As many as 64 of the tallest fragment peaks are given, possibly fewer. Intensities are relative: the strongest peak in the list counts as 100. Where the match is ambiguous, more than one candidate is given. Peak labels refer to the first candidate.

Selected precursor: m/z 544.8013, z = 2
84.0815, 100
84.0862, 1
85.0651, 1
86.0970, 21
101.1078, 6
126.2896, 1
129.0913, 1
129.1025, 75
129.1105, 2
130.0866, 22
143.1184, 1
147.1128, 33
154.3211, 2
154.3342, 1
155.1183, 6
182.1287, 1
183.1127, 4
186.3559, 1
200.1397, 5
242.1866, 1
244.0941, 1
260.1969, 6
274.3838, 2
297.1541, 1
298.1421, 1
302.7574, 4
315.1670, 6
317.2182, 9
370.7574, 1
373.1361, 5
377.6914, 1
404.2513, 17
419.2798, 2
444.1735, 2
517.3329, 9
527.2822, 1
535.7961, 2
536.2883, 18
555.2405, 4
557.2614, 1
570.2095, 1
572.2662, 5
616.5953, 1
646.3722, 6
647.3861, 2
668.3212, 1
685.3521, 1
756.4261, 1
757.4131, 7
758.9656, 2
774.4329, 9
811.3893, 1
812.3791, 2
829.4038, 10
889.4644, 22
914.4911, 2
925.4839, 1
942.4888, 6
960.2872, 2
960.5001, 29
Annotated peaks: [(147.1128, "y1 +K"), (260.1969, "y2 +L"), (317.2182, "y3 +G"), (404.2513, "y4 +S"), (517.3329, "y5 +I"), (646.3722, "y6 +E"), (774.4329, "y7 +Q"), (889.4644, "y8 +D"), (960.5001, "y9 +A"), (200.1397, "b2 +KA"), (315.1670, "b3 +D"), (572.2662, "b5 +QE"), (685.3521, "b6 +I"), (829.4038, "b8 +SG"), (942.4888, "b9 +L"), (129.1025, "y1-H2O"), (130.0866, "y1-NH3"), (242.1866, "y2-H2O"), (756.4261, "y7-H2O"), (757.4131, "y7-NH3"), (182.1287, "b2-H2O"), (183.1127, "b2-NH3"), (297.1541, "b3-H2O"), (298.1421, "b3-NH3"), (555.2405, "b5-NH3"), (668.3212, "b6-NH3"), (377.6914, "b7-H2O^2+"), (811.3893, "b8-H2O"), (812.3791, "b8-NH3"), (101.1078, "a1"), (914.4911, "a9"), (535.7961, "parent-H2O^2+"), (536.2883, "parent-NH3^2+"), (244.0941, "int(DQ)"), (373.1361, "int(DQE)"), (444.1735, "int(ADQE)"), (84.0815, "imm. K-NH3"), (86.0970, "imm. L/I")]
Sequences that fit:
1) KADQEISGLK - very high, 99%
Modified residues: none | Chemical formula: C46H81N13O17 | Calculated monoisotopic mass: 1087.5873 Da | Cleavages seen: 9 of 9 | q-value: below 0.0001 | Measured neutral mass: 1087.588 Da | Order not fixed by the main ion series: none

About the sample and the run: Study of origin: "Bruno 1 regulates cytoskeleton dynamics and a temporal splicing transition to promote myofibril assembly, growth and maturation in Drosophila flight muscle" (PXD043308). Material from Drosophila melanogaster was analysed. Experimental condition: material: flight muscle. Protease: trypsin. Instrument = Q Exactive HF; fragmentation = HCD.